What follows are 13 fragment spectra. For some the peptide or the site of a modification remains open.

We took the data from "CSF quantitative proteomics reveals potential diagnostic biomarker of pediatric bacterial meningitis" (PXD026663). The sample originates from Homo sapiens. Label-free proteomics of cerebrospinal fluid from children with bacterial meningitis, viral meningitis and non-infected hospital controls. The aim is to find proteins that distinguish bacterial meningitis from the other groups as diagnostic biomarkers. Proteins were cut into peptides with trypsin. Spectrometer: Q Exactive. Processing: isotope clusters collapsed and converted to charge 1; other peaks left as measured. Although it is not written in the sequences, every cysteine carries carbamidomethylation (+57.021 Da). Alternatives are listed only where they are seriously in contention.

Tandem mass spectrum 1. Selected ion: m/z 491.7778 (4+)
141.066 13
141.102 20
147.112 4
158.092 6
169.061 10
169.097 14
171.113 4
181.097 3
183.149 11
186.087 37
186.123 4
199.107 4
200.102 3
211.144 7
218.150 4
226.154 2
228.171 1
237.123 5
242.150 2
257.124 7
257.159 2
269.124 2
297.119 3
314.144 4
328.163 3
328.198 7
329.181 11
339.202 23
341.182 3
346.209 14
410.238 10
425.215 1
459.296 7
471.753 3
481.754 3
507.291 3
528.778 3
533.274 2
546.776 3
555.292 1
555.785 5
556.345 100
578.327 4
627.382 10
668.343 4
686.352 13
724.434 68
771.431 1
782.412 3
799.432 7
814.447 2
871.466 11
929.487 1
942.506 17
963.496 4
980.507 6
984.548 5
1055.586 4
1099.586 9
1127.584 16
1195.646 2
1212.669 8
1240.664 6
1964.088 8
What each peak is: 556.345 = y5 | 724.434 = y7 | 186.087 = b2 | 339.202 = int(PIQ) | 141.102 = int(PA-CO) | 1127.584 = b11 | 169.097 = int(PA) | 346.209 = y3 | 686.352 = int(PKDPTF) | 329.181 = y3-NH3 | 183.149 = int(IP-CO) | 627.382 = y6 | 410.238 = int(APIQ) | 169.061 = b2-NH3 | 1099.586 = a11 | 1964.088 = precursor | 1212.669 = a12 | 459.296 = y4 | 328.198 = y3-H2O | 211.144 = int(IP) | 257.124 = b3 | 980.507 = b10 | 1240.664 = b12 | 158.092 = a2 | 555.785 = b11-NH3²⁺ | 186.123 = int(GK) | 199.107 = int(PT) | 963.496 = b10-NH3 | 171.113 = int(PT-CO) | 147.112 = y1 | 578.327 = int(PAPIQA) | 218.150 = y2 | 314.144 = b4 | 481.754 = b10-H2O²⁺ | 782.412 = b8 | 341.182 = int(PKD) | 507.291 = int(PAPIQ) | 181.097 = int(PT-H2O) | 200.102 = int(QA) | 297.119 = b4-NH3 | 257.159 = int(AGK) | 226.154 = int(KP) | 242.150 = int(IQ) | 555.292 = b11-H2O²⁺ | 425.215 = b5-NH3
Sequence: ANAGKPKDPTFIPAPIQAK, probability 99%

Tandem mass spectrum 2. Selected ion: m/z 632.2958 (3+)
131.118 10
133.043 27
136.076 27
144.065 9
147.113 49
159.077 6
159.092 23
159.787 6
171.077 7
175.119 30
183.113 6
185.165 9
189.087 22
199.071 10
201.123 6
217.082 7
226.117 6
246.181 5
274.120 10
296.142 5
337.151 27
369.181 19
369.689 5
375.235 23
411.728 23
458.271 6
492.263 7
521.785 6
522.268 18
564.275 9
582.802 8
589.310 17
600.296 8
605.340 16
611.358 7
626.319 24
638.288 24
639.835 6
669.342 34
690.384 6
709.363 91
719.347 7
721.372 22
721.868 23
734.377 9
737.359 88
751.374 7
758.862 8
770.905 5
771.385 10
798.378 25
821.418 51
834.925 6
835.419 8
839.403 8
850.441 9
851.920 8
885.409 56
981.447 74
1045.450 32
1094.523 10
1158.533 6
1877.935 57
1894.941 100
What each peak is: 709.363 = a7 | 737.359 = b7 | 981.447 = y8-CH4SO | 885.409 = y7 | 821.418 = y7-CH4SO | 669.342 = y5 | 1045.450 = y8 | 175.119 = y1 | 133.043 = immonium C(cam) | 798.378 = y6 | 638.288 = b6 | 375.235 = y3 | 369.181 = b7²⁺ | 522.268 = y4 | 605.340 = y5-CH4SO | 1094.523 = y9-CH4SO | 850.441 = b8 | 719.347 = b7-H2O | 1158.533 = y9 | 458.271 = y4-CH4SO
Sequence: HKEDAGVICSEFM[Oxidation]SLR, probability 99%

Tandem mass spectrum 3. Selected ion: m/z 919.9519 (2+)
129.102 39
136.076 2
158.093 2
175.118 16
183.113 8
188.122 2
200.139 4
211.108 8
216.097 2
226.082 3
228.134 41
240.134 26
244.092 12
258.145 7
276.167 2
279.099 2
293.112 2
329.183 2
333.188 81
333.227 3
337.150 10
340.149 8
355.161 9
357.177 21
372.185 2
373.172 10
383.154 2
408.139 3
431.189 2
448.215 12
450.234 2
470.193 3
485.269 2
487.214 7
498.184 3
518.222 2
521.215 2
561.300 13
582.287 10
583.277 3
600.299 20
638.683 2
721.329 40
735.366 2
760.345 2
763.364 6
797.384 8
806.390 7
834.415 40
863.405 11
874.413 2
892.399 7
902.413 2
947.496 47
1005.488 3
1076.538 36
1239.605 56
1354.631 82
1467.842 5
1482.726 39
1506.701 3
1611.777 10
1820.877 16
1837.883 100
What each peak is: 228.134 = b2 | 1482.726 = y14 | 240.134 = int(TVG-H2O) | 357.177 = b3 | 600.299 = b5-NH3 | 175.118 = y1 | 561.300 = y5 | 244.092 = int(GEG) | 863.405 = y16²⁺ | 1611.777 = y15 | 211.108 = b2-NH3 | 797.384 = y15-H2O²⁺ | 340.149 = b3-NH3 | 487.214 = b4-NH3 | 258.145 = int(TVG) | 806.390 = y15²⁺ | 200.139 = a2 | 226.082 = int(GEG-H2O) | 329.183 = a3 | 158.093 = y1-NH3
Sequence: LNEFLAGEGM[Oxidation]TVGELSR, probability 90%

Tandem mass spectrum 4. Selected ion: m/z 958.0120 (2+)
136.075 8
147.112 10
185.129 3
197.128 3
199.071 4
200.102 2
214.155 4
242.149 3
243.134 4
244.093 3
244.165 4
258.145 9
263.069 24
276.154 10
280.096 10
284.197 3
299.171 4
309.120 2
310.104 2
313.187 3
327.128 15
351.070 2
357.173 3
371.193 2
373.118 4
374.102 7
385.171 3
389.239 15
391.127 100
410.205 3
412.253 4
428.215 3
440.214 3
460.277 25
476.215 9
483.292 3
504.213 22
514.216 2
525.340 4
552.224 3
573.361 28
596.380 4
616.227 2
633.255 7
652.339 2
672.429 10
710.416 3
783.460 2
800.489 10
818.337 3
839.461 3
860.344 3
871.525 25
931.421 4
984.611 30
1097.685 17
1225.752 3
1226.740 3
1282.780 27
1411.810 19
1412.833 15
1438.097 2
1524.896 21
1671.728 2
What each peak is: 391.127 = b3 | 984.611 = y9 | 573.361 = y5 | 1282.780 = y12 | 871.525 = y8 | 460.277 = y4 | 263.069 = b2 | 504.213 = b4 | 1524.896 = y14 | 1411.810 = y13 | 1097.685 = y10 | 389.239 = y3 | 327.128 = b3-CH4SO | 276.154 = y2 | 672.429 = y6 | 800.489 = y7 | 147.112 = y1 | 258.145 = y2-H2O | 476.215 = a4 | 633.255 = b5 | 374.102 = b3-NH3 | 243.134 = int(LE) | 373.118 = b3-H2O | 199.071 = b2-CH4SO | 931.421 = b8 | 299.171 = int(GQL) | 214.155 = int(QL-CO) | 412.253 = int(GQLL) | 428.215 = int(QLEG) | 1225.752 = y11 | 185.129 = int(LA) | 440.214 = b4-CH4SO | 313.187 = int(LAQ) | 818.337 = b7 | 244.093 = int(DQ) | 242.149 = int(QL) | 284.197 = int(VLA) | 200.102 = int(AQ) | 783.460 = y7-NH3 | 616.227 = b5-NH3 | 371.193 = int(QLE)
Sequence: M[Oxidation]DQLEGQLLAQVLALEK, probability 99%

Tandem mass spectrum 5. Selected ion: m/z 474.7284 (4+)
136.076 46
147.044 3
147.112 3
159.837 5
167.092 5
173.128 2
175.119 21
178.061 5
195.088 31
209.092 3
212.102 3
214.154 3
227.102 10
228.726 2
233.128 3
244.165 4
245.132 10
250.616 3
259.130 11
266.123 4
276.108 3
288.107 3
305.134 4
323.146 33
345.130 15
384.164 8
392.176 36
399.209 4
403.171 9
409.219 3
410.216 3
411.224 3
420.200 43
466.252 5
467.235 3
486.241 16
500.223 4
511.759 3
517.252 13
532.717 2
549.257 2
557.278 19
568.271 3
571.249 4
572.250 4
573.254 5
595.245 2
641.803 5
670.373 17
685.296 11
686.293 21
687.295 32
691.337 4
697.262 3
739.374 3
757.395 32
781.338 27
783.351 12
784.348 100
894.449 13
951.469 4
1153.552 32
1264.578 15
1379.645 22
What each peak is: 784.348 = b16-NH3²⁺ | 420.200 = b4 | 323.146 = b3 | 757.395 = y7 | 1153.552 = y11 | 195.088 = b2 | 1379.645 = y13 | 175.119 = y1 | 557.278 = y5 | 486.241 = y4 | 1264.578 = y12-H2O | 894.449 = y8 | 517.252 = b5 | 259.130 = b5²⁺ | 227.102 = int(PE) | 403.171 = b4-NH3 | 167.092 = a2 | 641.803 = y12²⁺ | 266.123 = int(HQ) | 399.209 = y3 | 305.134 = b3-H2O | 951.469 = y9 | 500.223 = b5-NH3 | 209.092 = int(PE-H2O) | 409.219 = int(HSLA) | 511.759 = y10²⁺ | 568.271 = y11-H2O²⁺ | 467.235 = y9-H2O²⁺ | 250.616 = b5-NH3²⁺
Sequence: GHQPPPEMAGHSLASSHR, probability 99%

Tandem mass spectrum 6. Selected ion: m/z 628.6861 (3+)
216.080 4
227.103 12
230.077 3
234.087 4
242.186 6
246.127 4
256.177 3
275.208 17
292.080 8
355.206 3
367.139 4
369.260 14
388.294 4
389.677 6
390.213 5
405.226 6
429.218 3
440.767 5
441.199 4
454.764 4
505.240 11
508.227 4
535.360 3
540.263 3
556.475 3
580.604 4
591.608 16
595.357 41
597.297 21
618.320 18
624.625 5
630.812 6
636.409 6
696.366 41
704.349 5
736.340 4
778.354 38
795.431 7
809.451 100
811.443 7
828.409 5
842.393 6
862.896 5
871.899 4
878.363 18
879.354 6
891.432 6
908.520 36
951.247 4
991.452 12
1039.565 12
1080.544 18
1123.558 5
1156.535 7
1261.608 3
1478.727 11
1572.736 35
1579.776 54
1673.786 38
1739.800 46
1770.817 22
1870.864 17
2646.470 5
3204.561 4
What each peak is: 809.451 = b8 | 696.366 = b7 | 275.208 = y2
Sequence: [Acetyl]-MAVPAALILRESPSMKK, probability 60%

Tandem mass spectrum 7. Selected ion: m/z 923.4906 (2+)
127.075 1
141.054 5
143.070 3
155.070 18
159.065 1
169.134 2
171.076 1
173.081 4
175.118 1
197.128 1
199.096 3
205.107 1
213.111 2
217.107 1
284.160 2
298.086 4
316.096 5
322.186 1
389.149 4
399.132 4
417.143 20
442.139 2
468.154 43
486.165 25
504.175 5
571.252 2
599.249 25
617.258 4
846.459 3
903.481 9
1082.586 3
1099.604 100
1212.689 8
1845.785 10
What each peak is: 1099.604 = y9 | 903.481 = y7 | 1212.689 = y10 | 846.459 = y6 | 175.118 = y1 | 322.186 = y2
Sequence: CTATSLIPVGPIQWFR, probability 90%

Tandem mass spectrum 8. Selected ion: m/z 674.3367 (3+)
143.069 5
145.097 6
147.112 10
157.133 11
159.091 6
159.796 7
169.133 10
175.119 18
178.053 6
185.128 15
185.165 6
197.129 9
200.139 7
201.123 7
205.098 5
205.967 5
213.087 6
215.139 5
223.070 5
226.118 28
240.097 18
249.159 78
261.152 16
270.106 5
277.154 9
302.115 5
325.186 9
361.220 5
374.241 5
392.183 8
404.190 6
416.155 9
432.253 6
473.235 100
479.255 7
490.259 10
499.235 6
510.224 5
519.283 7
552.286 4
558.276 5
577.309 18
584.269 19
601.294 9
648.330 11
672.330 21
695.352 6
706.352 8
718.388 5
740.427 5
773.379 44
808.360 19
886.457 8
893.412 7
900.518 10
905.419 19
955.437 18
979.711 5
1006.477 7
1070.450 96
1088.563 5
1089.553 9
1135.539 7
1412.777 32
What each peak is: 473.235 = y5 | 773.379 = y8 | 672.330 = y7 | 584.269 = y6-NH3 | 261.152 = y3 | 185.128 = b2 | 157.133 = a2 | 147.112 = y1 | 601.294 = y6 | 886.457 = y9 | 1135.539 = b9 | 159.091 = immonium W | 270.106 = int(PDG)
Sequence: IAYKNWETEITAQPDGGK, probability 90%

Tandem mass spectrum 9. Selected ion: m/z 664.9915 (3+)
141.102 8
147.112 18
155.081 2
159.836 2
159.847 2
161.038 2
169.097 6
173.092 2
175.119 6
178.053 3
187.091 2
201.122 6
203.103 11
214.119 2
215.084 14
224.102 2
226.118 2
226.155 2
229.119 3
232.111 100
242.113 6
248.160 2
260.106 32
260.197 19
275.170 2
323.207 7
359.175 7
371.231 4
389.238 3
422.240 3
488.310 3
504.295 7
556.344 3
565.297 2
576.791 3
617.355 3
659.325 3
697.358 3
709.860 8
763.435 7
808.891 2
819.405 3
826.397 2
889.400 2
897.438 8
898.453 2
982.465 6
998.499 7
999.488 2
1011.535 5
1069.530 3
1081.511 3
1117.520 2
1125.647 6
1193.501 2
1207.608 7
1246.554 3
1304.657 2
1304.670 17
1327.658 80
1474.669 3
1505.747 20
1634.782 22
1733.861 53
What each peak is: 232.111 = a2 | 1733.861 = y16 | 260.106 = b2 | 1634.782 = y15 | 1505.747 = y14 | 260.197 = y2 | 147.112 = y1 | 1304.670 = y11 | 709.860 = y13²⁺ | 359.175 = b3 | 1207.608 = y10 | 323.207 = int(PPK) | 982.465 = y8 | 201.122 = int(VE-CO) | 371.231 = y3-H2O | 617.355 = y5 | 389.238 = y3 | 229.119 = int(VE) | 659.325 = precursor-NH3³⁺ | 819.405 = y7 | 488.310 = y4 | 226.155 = int(PK) | 808.891 = y15-H2O²⁺ | 155.081 = int(GP)
Sequence: CVVESGGPPKYSDEVELK, probability 99%

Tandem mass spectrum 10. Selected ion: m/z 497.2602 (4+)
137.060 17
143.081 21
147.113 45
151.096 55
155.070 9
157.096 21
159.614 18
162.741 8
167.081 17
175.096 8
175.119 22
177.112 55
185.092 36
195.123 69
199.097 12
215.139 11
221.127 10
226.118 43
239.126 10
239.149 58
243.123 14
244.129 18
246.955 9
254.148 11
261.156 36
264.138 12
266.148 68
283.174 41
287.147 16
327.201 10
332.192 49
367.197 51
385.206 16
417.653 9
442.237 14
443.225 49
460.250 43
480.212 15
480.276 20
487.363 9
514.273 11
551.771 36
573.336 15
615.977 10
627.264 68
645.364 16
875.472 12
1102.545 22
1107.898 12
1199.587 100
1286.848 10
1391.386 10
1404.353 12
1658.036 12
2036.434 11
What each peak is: 1199.587 = y11 | 627.264 = int(PPSSEE) | 332.192 = y3 | 443.225 = y4-NH3 | 147.113 = y1 | 460.250 = y4 | 551.771 = y10²⁺ | 261.156 = y2 | 1102.545 = y10 | 143.081 = b2 | 244.129 = y2-NH3 | 645.364 = int(PSVTLF) | 385.206 = int(PSVT) | 573.336 = y5 | 442.237 = y4-H2O
Sequence: AAPSVTLFPPSSEELQANK, probability 90%

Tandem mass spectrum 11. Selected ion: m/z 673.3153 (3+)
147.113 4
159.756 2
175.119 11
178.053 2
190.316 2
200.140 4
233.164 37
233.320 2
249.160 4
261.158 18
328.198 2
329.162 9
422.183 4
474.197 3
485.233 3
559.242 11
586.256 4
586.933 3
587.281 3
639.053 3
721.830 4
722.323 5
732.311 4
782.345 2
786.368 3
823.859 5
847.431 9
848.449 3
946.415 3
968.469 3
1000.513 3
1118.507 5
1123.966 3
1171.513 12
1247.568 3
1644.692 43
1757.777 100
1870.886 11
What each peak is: 1757.777 = y14 | 1644.692 = y13 | 233.164 = a2 | 261.158 = b2 | 1171.513 = y9 | 559.242 = y4 | 175.119 = y1 | 1870.886 = y15 | 847.431 = b7 | 721.830 = y11²⁺ | 586.256 = y9²⁺ | 422.183 = y3 | 474.197 = int(SDRD) | 786.368 = y6
Sequence: FLISDRDPQCNLHCSR, probability 99%

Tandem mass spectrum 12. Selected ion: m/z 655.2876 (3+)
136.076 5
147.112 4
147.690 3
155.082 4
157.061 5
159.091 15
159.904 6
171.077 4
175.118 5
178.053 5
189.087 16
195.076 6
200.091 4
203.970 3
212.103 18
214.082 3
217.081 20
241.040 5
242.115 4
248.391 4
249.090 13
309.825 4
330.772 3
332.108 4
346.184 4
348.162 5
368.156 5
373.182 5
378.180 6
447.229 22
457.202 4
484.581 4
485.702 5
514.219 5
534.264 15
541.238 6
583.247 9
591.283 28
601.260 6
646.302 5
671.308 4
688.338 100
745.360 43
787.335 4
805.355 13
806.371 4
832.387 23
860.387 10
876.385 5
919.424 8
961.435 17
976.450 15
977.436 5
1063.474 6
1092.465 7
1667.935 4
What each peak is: 688.338 = y7 | 745.360 = y8 | 591.283 = y6 | 832.387 = y9 | 447.229 = y4 | 212.103 = b2 | 189.087 = int(ST) | 976.450 = y11 | 159.091 = immonium W | 534.264 = y5 | 583.247 = b7-H2O | 919.424 = y10 | 601.260 = b7 | 195.076 = b2-NH3 | 1063.474 = y12 | 175.118 = y1 | 514.219 = b6 | 373.182 = y8²⁺ | 368.156 = b4-H2O | 671.308 = y7-NH3 | 242.115 = int(SGP) | 346.184 = y3 | 171.077 = int(ST-H2O) | 155.082 = int(GP) | 787.335 = b8 | 457.202 = b5
Sequence: NPSSAGSWNSGSSGPGSTGNR, probability 99%

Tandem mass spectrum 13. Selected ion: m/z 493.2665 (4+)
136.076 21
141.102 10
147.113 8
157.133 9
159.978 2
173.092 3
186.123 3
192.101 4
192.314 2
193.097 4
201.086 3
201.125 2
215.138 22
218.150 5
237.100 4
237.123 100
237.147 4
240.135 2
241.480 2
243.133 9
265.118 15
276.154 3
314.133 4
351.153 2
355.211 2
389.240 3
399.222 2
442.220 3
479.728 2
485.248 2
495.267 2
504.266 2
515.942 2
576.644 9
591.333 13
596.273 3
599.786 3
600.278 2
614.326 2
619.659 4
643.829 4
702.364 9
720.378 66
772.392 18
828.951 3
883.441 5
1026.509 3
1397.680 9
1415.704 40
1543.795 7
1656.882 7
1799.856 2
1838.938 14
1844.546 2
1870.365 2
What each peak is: 1415.704 = y13 | 215.138 = a2 | 136.076 = immonium Y | 1838.938 = y17-H2O | 1397.680 = y13-H2O | 243.133 = b2 | 576.644 = y16³⁺ | 147.113 = y1 | 1543.795 = y14 | 1656.882 = y15 | 218.150 = y2 | 619.659 = y17³⁺ | 643.829 = y12²⁺ | 828.951 = y15²⁺ | 201.125 = y2-NH3 | 355.211 = y3
Sequence: LEALKENGGARLAEYHAK, probability 99%